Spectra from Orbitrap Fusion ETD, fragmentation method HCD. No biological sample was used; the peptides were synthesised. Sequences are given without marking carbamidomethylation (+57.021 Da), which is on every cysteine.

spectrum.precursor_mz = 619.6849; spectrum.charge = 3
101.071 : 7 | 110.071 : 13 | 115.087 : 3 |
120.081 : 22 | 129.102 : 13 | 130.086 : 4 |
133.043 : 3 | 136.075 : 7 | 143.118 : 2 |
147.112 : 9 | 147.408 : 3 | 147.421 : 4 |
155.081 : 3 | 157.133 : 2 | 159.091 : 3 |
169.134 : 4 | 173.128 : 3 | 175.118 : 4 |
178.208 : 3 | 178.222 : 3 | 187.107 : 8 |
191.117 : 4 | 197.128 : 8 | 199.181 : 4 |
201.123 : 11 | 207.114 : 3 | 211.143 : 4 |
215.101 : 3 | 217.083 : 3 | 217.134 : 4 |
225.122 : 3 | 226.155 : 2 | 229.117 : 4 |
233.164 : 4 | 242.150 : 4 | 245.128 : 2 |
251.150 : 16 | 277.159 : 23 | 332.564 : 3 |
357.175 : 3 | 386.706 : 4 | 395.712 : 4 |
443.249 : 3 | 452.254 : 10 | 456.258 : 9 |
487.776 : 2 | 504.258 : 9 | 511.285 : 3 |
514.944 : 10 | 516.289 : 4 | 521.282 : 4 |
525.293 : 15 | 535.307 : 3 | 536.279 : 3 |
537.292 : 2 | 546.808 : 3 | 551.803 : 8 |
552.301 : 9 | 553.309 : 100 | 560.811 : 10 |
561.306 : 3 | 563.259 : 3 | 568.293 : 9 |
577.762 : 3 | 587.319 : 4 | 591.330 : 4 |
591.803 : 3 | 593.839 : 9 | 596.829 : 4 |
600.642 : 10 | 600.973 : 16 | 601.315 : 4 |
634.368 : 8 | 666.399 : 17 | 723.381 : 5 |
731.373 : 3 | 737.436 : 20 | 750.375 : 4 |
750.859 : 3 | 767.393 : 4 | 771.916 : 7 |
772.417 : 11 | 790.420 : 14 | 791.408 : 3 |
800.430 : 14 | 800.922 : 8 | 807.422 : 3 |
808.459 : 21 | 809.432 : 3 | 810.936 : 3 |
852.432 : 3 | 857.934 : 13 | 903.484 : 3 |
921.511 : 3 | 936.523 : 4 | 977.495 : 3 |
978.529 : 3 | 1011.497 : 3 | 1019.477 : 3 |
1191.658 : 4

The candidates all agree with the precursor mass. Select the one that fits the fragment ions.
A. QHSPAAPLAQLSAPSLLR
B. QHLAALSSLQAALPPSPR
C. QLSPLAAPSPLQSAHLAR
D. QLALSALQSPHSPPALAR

Answer B: QHLAALSSLQAALPPSPR.

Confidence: almost certain
What each peak is:
| m/z | ion |
|---|---|
| 175.118 | y1 |
| 456.258 | y4 |
| 553.309 | y5 |
| 277.159 | y5++ |
| 666.399 | y6 |
| 737.436 | y7 |
| 936.523 | y9 |
| 521.282 | b5 |
| 634.368 | b6 |
| 921.511 | b9 |
| 525.293 | b10++ |
| 560.811 | b11++ |
| 1191.658 | b12 |
| 535.307 | y5-H2O |
| 536.279 | y5-NH3 |
| 504.258 | b5-NH3 |
| 790.420 | b8-H2O |
| 791.408 | b8-NH3 |
| 395.712 | b8-H2O++ |
| 903.484 | b9-H2O |
| 452.254 | b9-H2O++ |
| 516.289 | b10-H2O++ |
| 551.803 | b11-H2O++ |
| 552.301 | b11-NH3++ |
| 587.319 | b12-H2O++ |
| 101.071 | a1 |
| 173.128 | int LS-CO |
| 201.123 | int LS |
| 211.143 | int LP |
| 242.150 | int LQ |
| 251.150 | int HL |
| 110.071 | imm H |
| 561.306 | b11++ 13C |